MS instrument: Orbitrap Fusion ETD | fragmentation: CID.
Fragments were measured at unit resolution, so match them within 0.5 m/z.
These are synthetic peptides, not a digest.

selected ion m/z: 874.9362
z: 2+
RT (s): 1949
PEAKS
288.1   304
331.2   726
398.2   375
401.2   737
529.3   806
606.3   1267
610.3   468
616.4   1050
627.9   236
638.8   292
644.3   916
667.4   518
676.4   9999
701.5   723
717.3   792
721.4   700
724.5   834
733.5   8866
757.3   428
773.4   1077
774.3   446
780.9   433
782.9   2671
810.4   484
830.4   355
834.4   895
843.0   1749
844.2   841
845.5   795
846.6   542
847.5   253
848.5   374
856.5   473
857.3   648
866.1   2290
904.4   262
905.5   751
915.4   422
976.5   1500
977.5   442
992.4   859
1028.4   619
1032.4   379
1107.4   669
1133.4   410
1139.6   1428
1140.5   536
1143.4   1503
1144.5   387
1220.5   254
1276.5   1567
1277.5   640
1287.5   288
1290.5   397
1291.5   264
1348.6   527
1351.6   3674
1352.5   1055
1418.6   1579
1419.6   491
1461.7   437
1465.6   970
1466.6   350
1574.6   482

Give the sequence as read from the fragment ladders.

Precursor m/z 874.9362, charge 2+, neutral mass 1747.858 Da.

The y ladder begins at 19.018 (water plus a proton) and is read from the C-terminus:
y2 288.1: +269.1 = a gap that may be L/I + R (this step gives no order)
y3 401.2: +113.1 = L/I
y(n) 529.3: +128.1 = a gap that may be K/Q, or A + G (this step gives no order)
y(n) 616.4: +87.1 = S
y(n) 717.3: +100.9 = T
y(n) 845.5: +128.2 = K/Q
y(n) 992.4: +146.9 = a gap consistent with F, or M(+15.99)
y(n) 1107.4: +115.0 = D
y(n) 1351.6: +244.2 = a gap that may be D + E, or F + P, or L/I + M, or M(+15.99) + P (this step gives no order)
y(n) 1465.6: +114.0 = N
From: last y ion; to: whole peptide (MH+); difference: 283.3 = a gap that may be P + W (this step gives no order)

b series, read from the N-terminus, beginning at a proton (1.007):
b(n) 398.2: +397.2 = a gap (residues unknown)
b(n) 757.3: +359.1 = a gap (residues unknown)
b(n) 904.4: +147.1 = a gap consistent with F, or M(+15.99)
b(n) 1032.4: +128.0 = K/Q
b(n) 1133.4: +101.0 = T
b(n) 1220.5: +87.1 = S
b(n) 1277.5: +57.0 = G
b(n) 1348.6: +71.1 = A
b(n) 1461.7: +113.1 = L/I
b(n) 1574.6: +112.9 = L/I
The last b ion falls 156.3 short of MH+ minus water, which corresponds to R

These steps get as far as {283.3}N{244.2}D{147.1}(K/Q)TSGALLR, leaving the gaps open. L is written for L/I.

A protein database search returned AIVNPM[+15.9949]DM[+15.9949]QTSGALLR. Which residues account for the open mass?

283.3: AIV, 283.190 by calculation
244.2: PM[+15.9949], 244.088 by calculation
147.1: M[+15.9949], 147.035 by calculation
Peptide mass: 1747.860 Da (calculated).

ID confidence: firm, 99%
Assigned peaks:
mz,ion
288.1,y(2)
398.2,b(4)
401.2,y(3)
529.3,y(5)
616.4,y(6)
627.9,y(11)++
676.4,y(12)++
717.3,y(7)
724.5,y(13)-H2O++
733.5,y(13)++
757.3,b(7)
782.9,y(14)++
830.4,y(15)-H2O++
845.5,y(8)
846.6,y(8) 13C
866.1,p-H2O++
904.4,b(8)
992.4,y(9)
1032.4,b(9)
1107.4,y(10)
1133.4,b(10)
1220.5,b(11)
1277.5,b(12)
1348.6,b(13)
1351.6,y(12)
1352.5,y(12) 13C
1461.7,b(14)
1465.6,y(13)
1466.6,y(13) 13C
1574.6,b(15)